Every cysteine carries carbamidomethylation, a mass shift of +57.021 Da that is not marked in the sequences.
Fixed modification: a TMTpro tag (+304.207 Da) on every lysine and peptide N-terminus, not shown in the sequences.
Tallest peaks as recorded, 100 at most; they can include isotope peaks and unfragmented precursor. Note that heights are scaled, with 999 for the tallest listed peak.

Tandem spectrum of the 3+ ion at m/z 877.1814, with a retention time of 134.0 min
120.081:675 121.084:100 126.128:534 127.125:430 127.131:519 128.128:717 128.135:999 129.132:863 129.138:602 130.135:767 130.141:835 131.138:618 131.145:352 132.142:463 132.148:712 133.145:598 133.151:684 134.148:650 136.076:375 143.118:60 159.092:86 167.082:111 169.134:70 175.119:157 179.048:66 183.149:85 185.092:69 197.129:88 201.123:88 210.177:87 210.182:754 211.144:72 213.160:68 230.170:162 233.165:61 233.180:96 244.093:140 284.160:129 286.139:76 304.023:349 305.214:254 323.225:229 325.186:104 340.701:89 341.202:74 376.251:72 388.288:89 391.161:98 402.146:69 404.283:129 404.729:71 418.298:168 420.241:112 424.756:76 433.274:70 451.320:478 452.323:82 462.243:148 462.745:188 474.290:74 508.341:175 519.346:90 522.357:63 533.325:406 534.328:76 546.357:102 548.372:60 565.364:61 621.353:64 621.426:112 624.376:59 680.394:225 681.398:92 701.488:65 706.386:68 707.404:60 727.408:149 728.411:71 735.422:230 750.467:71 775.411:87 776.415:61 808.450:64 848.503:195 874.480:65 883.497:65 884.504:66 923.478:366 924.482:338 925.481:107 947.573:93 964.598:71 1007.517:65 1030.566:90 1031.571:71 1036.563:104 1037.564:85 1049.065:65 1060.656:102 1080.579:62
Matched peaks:
tag reporter: 128.14
tag reporter: 129.13
tag reporter: 130.14
tag reporter: 130.14
tag reporter: 128.13
tag reporter: 132.15
tag reporter: 133.15
tag reporter: 134.15
tag reporter: 131.14
tag reporter: 129.14
tag reporter: 133.15
tag reporter: 126.13
tag reporter: 127.13
y1: 451.32
tag reporter: 132.14
tag reporter: 127.13
imm Y: 136.08
tag reporter: 131.15
cleaved tag: 305.21
b4: 735.42
b5: 848.50
y2: 508.34
y3: 621.43
b7: 1060.66
b6: 947.57
b2: 519.35
y1 isotope: 452.32
y6-NH3++: 474.29
y4: 750.47
y6: 964.60
ID: TITDIVLNGTAYVTIEIGK
How sure: high, 98%
Modifications: only the fixed ones
Calculated monoisotopic mass: 2628.5235 Da
Share of listed intensity explained: 59%
Backbone bonds with an ion: 10 of 18
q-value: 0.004
From protein: 2,4-dienoyl-CoA reductase [(3E)-enoyl-CoA-producing], mitochondrial (Decr1, Q64591)
Position in protein: 163-181
Observed mass: 2628.522 Da
Order taken from the database: T1-I2, T3-D4, N8-V13, T14-I15

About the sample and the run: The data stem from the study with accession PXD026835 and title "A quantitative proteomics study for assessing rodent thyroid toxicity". The sample was prepared from Rattus norvegicus. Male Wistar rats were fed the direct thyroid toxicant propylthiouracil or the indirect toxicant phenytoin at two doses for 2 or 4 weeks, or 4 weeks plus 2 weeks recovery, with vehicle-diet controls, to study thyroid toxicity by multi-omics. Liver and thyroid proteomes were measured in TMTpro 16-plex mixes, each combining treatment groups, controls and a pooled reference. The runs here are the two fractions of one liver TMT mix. Sample conditions: strain: Wistar (RjHan:WI), male; material: liver; fraction: 1. Proteolytic enzyme: trypsin. Instrument: Q Exactive HF; fragmentation: HCD.